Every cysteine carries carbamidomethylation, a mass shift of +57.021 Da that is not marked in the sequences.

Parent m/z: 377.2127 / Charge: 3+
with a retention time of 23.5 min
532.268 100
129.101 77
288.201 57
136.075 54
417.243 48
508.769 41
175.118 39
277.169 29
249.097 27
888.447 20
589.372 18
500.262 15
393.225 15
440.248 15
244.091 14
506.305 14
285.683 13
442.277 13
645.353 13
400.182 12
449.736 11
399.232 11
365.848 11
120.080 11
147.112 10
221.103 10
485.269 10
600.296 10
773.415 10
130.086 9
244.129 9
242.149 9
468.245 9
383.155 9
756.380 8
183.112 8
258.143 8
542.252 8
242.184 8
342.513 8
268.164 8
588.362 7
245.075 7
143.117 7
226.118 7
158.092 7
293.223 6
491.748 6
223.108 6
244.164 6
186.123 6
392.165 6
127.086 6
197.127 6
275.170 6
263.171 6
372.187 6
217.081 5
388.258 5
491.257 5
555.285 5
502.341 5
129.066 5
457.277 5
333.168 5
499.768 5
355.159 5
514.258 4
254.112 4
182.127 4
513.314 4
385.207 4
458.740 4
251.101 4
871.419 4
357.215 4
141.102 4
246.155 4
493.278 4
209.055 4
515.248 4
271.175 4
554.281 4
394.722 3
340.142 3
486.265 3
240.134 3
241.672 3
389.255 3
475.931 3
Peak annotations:
175.118 y1 +R
288.201 y2 +L
417.243 y3 +E
532.268 y4 +D
645.353 y5 +L
773.415 y6 +Q
508.769 y8 2+ +KD
242.184 b2 +IK
357.215 b3 +D
485.269 b4 +Q
158.092 y1-NH3
271.175 y2-NH3
399.232 y3-H2O
514.258 y4-H2O
515.248 y4-NH3
756.380 y6-NH3
499.768 y8-H2O 2+
468.245 b4-NH3
457.277 a4
372.187 int. KDQ
Candidate peptides:
  IKDQLDELR	very strong
PTMs: none
Formula: C48H84N14O17
Explained intensity: 37%
Bonds covered: 8 of 8
Neutral mass: 1128.616 Da

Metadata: Source organism: Caenorhabditis elegans. Sample details: material: embryos; treatment: heat stress (26 °C); extract: GFP-Trap immunoprecipitation. Digested with trypsin. Instrument: Orbitrap Exploris 480, HCD.